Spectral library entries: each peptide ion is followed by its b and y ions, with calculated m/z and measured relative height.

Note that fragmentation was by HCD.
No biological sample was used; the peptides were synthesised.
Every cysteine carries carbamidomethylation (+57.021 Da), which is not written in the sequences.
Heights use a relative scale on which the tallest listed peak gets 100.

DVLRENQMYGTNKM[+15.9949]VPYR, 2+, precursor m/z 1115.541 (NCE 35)
1081.546|6.1 <y9>
986.472|10.4 <b8>
855.432|12.9 <b7>
727.373|10.1 <b6>
613.330|10.8 <b5>
534.303|28.2 <y4>
484.288|17.3 <b4>
435.235|80.6 <y3>
338.182|4.9 <y2>
328.187|8.3 <b3>
215.103|36.3 <b2>
175.119|100.0 <y1>

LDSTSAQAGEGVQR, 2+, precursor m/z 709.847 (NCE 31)
1305.603|8.1 <y13>
1190.576|17.2 <y12>
1103.544|15.1 <y11>
1002.496|63.0 <y10>
915.464|64.6 <y9>
844.427|78.7 <y8>
774.363|7.2 <b8>
716.369|100.0 <y7>
703.326|4.2 <b7>
645.331|94.9 <y6>
595.792|6.1 <y12 2+>
588.310|14.3 <y5>
575.267|6.0 <b6>
504.230|3.1 <b5>
459.267|35.4 <y4>
458.236|2.5 <y9 2+>
422.717|2.7 <y8 2+>
402.246|4.0 <y3>
316.150|17.9 <b3>
303.178|13.2 <y2>
229.118|44.8 <b2>
175.119|15.7 <y1>

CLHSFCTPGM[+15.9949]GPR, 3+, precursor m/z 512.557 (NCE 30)
906.360|5.4 <b7>
891.381|1.4 <y8>
805.312|17.5 <b6>
731.350|7.4 <y7>
645.281|23.9 <b5>
630.303|100.0 <y6>
533.250|28.9 <y5>
498.213|13.2 <b4>
476.229|16.5 <y4>
411.181|13.8 <b3>
403.160|5.2 <b6 2+>
366.179|3.4 <y7 2+>
329.193|10.7 <y3>
323.144|2.3 <b5 2+>
315.655|62.3 <y6 2+>
272.172|2.2 <y2>
175.119|4.0 <y1>

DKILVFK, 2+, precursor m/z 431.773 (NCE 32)
747.513|1.6 <y6>
716.434|2.9 <b6>
619.418|93.4 <y5>
569.366|11.9 <b5>
506.334|68.2 <y4>
470.297|12.9 <b4>
393.250|37.6 <y3>
374.260|21.6 <y6 2+>
357.213|27.4 <b3>
294.181|100.0 <y2>
244.129|36.4 <b2>
147.113|50.3 <y1>

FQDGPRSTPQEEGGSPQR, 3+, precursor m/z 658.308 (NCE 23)
1243.570|5.1 <b11>
1114.528|10.0 <b10>
1084.502|3.9 <y10>
987.449|3.3 <y9>
913.425|4.6 <y17 2+>
889.416|29.4 <b8>
859.390|25.8 <y8>
849.396|100.0 <y16 2+>
791.882|27.3 <y15 2+>
788.369|1.9 <b7>
787.348|4.4 <b15 2+>
763.371|8.7 <y14 2+>
743.831|4.3 <b14 2+>
730.348|32.1 <y7>
715.321|8.9 <b13 2+>
714.845|1.4 <y13 2+>
701.337|1.5 <b6>
686.810|33.7 <b12 2+>
622.289|37.5 <b11 2+>
601.305|58.9 <y6>
593.278|2.5 <y11 2+>
557.767|25.1 <b10 2+>
544.284|16.5 <y5>
542.755|42.5 <y10 2+>
494.228|1.1 <y9 2+>
493.738|3.5 <b9 2+>
487.262|6.1 <y4>
448.183|1.5 <b4>
445.212|5.3 <b8 2+>
430.199|3.3 <y8 2+>
400.230|12.9 <y3>
394.688|1.0 <b7 2+>
391.161|7.8 <b3>
365.678|1.7 <y7 2+>
276.134|30.6 <b2>
200.619|1.3 <y3 2+>
175.119|1.6 <y1>

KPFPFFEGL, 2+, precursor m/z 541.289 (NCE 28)
953.477|0.9 <y8>
950.477|54.0 <b8>
893.456|100.0 <b7>
856.424|7.6 <y7>
764.413|55.3 <b6>
709.356|18.0 <y6>
617.345|41.2 <b5>
612.303|1.5 <y5>
475.742|5.2 <b8 2+>
470.276|5.1 <b4>
465.234|4.9 <y4>
447.231|9.0 <b7 2+>
382.710|2.2 <b6 2+>
373.223|35.8 <b3>
318.166|7.4 <y3>
309.176|0.5 <b5 2+>
226.155|20.0 <b2>
189.123|84.1 <y2>
132.102|45.6 <y1>

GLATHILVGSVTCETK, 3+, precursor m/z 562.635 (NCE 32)
1206.640|5.6 <y11>
1093.556|14.0 <y10>
980.472|17.7 <y9>
949.547|8.8 <b10>
881.403|67.1 <y8>
862.515|7.8 <b9>
824.382|17.7 <y7>
805.493|15.8 <b8>
758.395|7.4 <y14 2+>
737.350|23.2 <y6>
722.877|2.6 <y13 2+>
706.425|50.8 <b7>
672.353|5.8 <y12 2+>
638.281|100.0 <y5>
593.341|44.5 <b6>
575.335|5.3 <b12 2+>
547.282|1.3 <y10 2+>
537.234|28.5 <y4>
490.740|0.9 <y9 2+>
480.257|13.9 <b5>
403.250|1.1 <b8 2+>
377.203|7.0 <y3>
369.179|4.8 <y6 2+>
353.716|2.8 <b7 2+>
343.198|1.2 <b4>
319.644|6.2 <y5 2+>
269.121|0.8 <y4 2+>
248.160|16.5 <y2>
242.150|4.1 <b3>
171.113|20.2 <b2>
147.113|10.8 <y1>

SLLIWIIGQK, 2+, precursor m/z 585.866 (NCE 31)
970.608|44.6 <y8>
857.524|56.6 <y7>
744.440|100.0 <y6>
726.455|2.2 <b6>
613.371|3.9 <b5>
558.361|25.4 <y5>
445.277|30.6 <y4>
429.266|2.0 <y7 2+>
427.292|5.8 <b4>
372.724|3.2 <y6 2+>
332.193|27.3 <y3>
314.207|54.2 <b3>
275.171|3.5 <y2>
201.123|66.7 <b2>
147.113|5.0 <y1>

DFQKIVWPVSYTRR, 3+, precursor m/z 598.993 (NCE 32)
1064.564|1.6 <y8>
917.488|4.5 <b7>
878.484|10.1 <y7>
781.432|1.5 <y6>
766.938|30.8 <y12 2+>
731.409|5.2 <b6>
702.909|81.4 <y11 2+>
682.363|7.0 <y5>
682.356|7.0 <b11 2+>
638.862|100.0 <y10 2+>
632.340|8.2 <b5>
595.331|2.5 <y4>
582.320|68.1 <y9 2+>
532.785|32.2 <y8 2+>
519.256|2.6 <b4>
507.774|1.3 <b8 2+>
439.746|31.1 <y7 2+>
432.268|1.4 <y3>
391.219|1.7 <y6 2+>
391.161|9.8 <b3>
341.685|1.8 <y5 2+>
263.103|15.5 <b2>
175.119|13.1 <y1>

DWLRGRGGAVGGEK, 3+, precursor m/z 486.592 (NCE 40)
674.347|5.7 <y8>
656.331|40.3 <b13 2+>
591.810|77.4 <b12 2+>
578.831|8.7 <y12 2+>
563.299|36.7 <b11 2+>
534.789|33.1 <b10 2+>
489.267|7.8 <y5>
485.254|36.1 <b9 2+>
449.736|5.8 <b8 2+>
444.238|6.3 <y10 2+>
392.714|8.1 <b6 2+>
390.198|19.8 <y4>
333.177|10.0 <y3>
302.114|33.7 <b2>
276.155|8.2 <y2>
147.113|100.0 <y1>